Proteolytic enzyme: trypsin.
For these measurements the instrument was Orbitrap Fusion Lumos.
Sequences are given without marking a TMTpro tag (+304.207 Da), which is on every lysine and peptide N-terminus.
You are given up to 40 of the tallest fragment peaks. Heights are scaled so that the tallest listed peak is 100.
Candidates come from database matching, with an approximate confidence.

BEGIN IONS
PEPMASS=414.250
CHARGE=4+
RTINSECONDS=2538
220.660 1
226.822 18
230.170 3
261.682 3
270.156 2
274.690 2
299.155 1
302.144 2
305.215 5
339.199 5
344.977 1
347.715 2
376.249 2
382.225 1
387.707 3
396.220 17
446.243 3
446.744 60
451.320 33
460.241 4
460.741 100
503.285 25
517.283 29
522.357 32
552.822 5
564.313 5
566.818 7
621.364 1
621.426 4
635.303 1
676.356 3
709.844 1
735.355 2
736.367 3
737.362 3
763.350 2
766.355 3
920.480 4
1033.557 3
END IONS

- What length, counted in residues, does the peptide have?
  Residue count: 9.

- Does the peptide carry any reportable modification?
  No, there is none to report.

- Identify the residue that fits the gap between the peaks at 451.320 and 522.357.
  The spacing of 71.037 matches alanine (A), whose residue mass is 71.037.

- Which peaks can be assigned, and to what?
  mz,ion
261.682,y2^2+
305.215,intact tag
339.199,b3^2+
387.707,b4-NH3^2+
396.220,b4^2+
451.320,y1
460.741,b5^2+
517.283,b6^2+
522.357,y2
566.818,b7^2+
621.426,y3
920.480,b5
1033.557,b6

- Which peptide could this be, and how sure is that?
  TRDNEIVAK (prob. 0.99)

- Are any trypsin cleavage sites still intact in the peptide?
  1 left uncut: after R2.

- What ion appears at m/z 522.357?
  mz=522.357; ion=y2; description=the last 2 residues (AK), charge 1+